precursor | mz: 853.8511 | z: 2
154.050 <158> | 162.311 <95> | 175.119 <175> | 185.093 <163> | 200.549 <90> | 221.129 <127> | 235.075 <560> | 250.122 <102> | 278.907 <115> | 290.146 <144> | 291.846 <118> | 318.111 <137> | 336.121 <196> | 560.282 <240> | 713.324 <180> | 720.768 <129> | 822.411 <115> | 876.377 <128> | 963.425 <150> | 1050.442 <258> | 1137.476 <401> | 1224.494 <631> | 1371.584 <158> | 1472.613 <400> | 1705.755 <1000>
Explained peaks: 175.119 is y1; 713.324 is y7; 876.377 is y8; 963.425 is y9; 1050.442 is y10; 1137.476 is y11; 1224.494 is y12; 1371.584 is y13; 1472.613 is y14; 235.075 is b2; 336.121 is b3; 318.111 is b3-H2O
Putative peptide: SM[Oxidation]TFSSSSYSSSGYGR (prob. 99%)
Monoisotopic mass: 1705.6890 Da
Mass error: -0.8 ppm
Matched intensity: 57%
Cleavages seen: 9 of 15
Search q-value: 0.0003
Protein match: Plectin (PLEC, Q15149)
Location: 4651-4666
Observed mass: 1705.688 Da
Specificity: one end was not made by the enzyme
Order taken from the database: S1-M2, S10-G15

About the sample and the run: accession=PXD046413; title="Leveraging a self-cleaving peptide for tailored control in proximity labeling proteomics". The sample is from Homo sapiens. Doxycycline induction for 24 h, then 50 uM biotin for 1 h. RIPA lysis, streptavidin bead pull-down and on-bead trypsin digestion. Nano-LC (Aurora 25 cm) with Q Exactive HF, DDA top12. Experimental condition: material: cells; extract: streptavidin pull-down of biotinylated proteins. Digestion enzyme: trypsin. Spectrometer: Q Exactive HF. Where isotope peaks gave a fragment's charge, it was converted to its singly charged m/z.